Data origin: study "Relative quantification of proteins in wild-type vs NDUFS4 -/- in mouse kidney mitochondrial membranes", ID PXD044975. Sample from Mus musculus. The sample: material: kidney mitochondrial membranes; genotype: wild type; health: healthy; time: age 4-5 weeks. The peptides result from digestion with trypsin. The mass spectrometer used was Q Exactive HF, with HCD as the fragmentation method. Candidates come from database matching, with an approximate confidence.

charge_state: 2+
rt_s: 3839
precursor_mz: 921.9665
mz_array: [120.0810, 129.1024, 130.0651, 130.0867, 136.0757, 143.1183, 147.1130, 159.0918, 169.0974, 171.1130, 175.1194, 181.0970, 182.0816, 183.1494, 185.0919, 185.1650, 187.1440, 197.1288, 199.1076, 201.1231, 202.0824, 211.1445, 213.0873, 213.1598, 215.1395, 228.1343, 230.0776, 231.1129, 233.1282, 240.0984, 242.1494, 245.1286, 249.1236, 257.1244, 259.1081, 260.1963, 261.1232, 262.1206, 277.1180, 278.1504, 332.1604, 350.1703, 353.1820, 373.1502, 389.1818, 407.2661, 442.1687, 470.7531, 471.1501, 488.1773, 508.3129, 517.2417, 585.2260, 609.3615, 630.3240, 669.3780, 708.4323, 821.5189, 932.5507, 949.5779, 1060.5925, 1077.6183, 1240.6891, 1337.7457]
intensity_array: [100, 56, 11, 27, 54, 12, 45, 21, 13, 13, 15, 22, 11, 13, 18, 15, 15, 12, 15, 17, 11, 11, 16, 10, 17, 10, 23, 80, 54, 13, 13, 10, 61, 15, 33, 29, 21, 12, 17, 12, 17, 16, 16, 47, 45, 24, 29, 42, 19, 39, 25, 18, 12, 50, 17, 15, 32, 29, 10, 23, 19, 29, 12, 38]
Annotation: y1 +K (147.1130), y2 +I (260.1963), y3 +F (407.2661), y4 +T (508.3129), y5 +T (609.3615), y6 +V (708.4323), y7 +L (821.5189), y8 +Q (949.5779), y9 +Q (1077.6183), y10 +Y (1240.6891), y11 +P (1337.7457), y11++ (669.3780), b2 +EF (277.1180), y1-H2O (129.1024), y1-NH3 (130.0867), y8-NH3 (932.5507), y9-NH3 (1060.5925), b2-H2O (259.1081), b3-H2O (373.1502), b4-H2O (488.1773), b5-H2O (585.2260), a2 (249.1236), internal-DP-CO (185.0919), internal-LV-CO (185.1650), internal-VT (201.1231), internal-ND-CO (202.0824), internal-DP (213.0873), internal-LV (213.1598), internal-ND (230.0776), internal-PY-CO (233.1282), internal-QL (242.1494), internal-QQ (257.1244), internal-PY (261.1232), internal-FN (262.1206), internal-TTF-H2O (332.1604), internal-TTF (350.1703), internal-PYQ (389.1818), internal-PYQQ (517.2417), internal-PYQQL (630.3240), immonium F (120.0810), immonium Y (136.0757)
ID: EFNDPYQQLVTTFIK, 0.99
PTMs: none
Chemical formula: C86H127N19O26
Precursor error: -0.8 ppm
Intensity explained: 73%
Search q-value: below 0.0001
Peptide ends: one end was not made by the enzyme
Order not shown by the fragments: E1-F2, N3-D4